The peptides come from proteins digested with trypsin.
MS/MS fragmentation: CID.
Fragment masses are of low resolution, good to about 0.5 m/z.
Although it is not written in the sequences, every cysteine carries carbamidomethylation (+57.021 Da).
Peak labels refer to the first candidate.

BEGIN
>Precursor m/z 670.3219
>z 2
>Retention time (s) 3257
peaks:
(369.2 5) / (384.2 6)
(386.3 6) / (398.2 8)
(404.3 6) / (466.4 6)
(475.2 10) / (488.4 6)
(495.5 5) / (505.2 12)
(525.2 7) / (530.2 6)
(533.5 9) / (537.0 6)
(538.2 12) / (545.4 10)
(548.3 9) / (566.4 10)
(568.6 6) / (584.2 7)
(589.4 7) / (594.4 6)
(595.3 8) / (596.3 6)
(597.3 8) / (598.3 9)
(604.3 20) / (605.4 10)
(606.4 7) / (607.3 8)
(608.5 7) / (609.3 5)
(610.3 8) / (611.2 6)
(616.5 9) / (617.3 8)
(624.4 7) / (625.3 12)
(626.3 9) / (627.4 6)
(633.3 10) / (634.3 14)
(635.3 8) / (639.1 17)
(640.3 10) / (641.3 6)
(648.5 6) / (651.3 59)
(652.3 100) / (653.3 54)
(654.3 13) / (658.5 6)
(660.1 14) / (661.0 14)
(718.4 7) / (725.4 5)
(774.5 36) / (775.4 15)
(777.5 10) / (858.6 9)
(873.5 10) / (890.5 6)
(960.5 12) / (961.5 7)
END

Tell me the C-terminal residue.
Residue: lysine (K).

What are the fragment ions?
404.3: y_3; 475.2: y_4; 604.3: y_5; 774.5: y_6; 873.5: y_7; 960.5: y_8; 545.4: y_9 2+; 566.4: b_5; 386.3: y_3-H2O; 548.3: b_5-H2O; 718.4: b_6-H2O; 605.4: y_5 isotope; 775.4: y_6 isotope; 961.5: y_8 isotope

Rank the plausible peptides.
1) YSESVK[Acetyl]EAQEK [0.90]

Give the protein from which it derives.
Tropomyosin beta chain (TPM2, P07951), residues 60 to 70.